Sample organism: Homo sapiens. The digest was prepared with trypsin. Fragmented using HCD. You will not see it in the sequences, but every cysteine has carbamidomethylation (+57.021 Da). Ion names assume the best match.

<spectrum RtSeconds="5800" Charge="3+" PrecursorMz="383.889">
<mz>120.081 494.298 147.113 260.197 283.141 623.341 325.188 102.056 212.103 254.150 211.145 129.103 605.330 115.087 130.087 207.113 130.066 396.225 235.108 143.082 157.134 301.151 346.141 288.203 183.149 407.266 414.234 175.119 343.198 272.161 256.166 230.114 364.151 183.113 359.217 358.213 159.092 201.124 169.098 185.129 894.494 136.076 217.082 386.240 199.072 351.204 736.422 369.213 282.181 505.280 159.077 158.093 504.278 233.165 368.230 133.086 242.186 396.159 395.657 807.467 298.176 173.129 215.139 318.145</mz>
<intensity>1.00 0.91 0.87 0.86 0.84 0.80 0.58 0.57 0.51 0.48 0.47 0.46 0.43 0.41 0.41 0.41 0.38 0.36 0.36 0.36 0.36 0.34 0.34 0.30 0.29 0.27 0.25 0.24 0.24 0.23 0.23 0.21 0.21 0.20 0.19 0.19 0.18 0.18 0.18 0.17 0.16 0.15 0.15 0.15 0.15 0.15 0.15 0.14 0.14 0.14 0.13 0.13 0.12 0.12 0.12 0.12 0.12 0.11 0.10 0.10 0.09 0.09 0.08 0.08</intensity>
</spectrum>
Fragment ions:
147.113 y1
260.197 y2
407.266 y3
494.298 y4
623.341 y5
736.422 y6
807.467 y7
894.494 y8
143.082 b2
256.166 b3
343.198 b4
414.234 b5
129.103 y1-H2O
130.087 y1-NH3
242.186 y2-H2O
605.330 y5-H2O
325.188 b4-H2O
396.225 b5-H2O
115.087 a2
386.240 a5
157.134 internal AL-CO
159.077 internal SA
173.129 internal LS-CO
183.113 internal LS-H2O
185.129 internal AL
199.072 internal ES-H2O
201.124 internal LS
207.113 internal SF-CO
217.082 internal ES
235.108 internal SF
254.150 internal ALS-H2O
272.161 internal ALS
346.141 internal ESF-H2O
364.151 internal ESF
102.056 immonium E
120.081 immonium F
Proposed peptide: AALSALESFLK
Estimated confidence: firm
Theoretical neutral mass: 1148.6441 Da; Intensity explained: 68%; Cleavages seen: 9 of 10; Source protein: DNA-dependent protein kinase catalytic subunit (PRKDC, P78527); Location: 311-321